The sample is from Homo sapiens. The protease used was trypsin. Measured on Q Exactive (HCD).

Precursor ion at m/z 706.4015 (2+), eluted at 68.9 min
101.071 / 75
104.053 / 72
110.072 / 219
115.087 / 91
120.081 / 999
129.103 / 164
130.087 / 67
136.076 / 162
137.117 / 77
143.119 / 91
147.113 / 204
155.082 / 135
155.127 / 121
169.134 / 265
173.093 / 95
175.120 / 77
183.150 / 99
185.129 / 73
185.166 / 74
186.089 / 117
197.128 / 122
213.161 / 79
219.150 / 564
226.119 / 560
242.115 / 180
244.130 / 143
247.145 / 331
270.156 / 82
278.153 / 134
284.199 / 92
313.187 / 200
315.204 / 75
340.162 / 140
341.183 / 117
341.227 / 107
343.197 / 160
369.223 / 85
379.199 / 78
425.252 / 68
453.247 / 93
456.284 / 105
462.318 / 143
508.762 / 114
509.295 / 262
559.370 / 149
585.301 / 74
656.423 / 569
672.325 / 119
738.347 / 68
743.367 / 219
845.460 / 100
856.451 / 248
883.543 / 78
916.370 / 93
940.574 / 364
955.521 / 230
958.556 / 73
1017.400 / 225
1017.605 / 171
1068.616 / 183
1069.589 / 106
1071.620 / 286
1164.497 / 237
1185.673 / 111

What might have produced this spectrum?
SGPVMGGGLPPPPIK[Label:13C(6)15N(2)] (almost certain, 99%)

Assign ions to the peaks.
155.127 y1 | 462.318 y4 | 559.370 y5 | 656.423 y6 | 940.574 y10 | 1071.620 y11 | 242.115 b3 | 341.183 b4 | 137.117 y1-H2O | 313.187 a4 | 104.053 Imm-M

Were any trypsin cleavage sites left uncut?
The peptide contains none.

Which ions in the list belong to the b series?
b3 and b4.

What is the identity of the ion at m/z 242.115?
m/z 242.115 is identified as b3, representing the first 3 residues (SGP), charge 1+.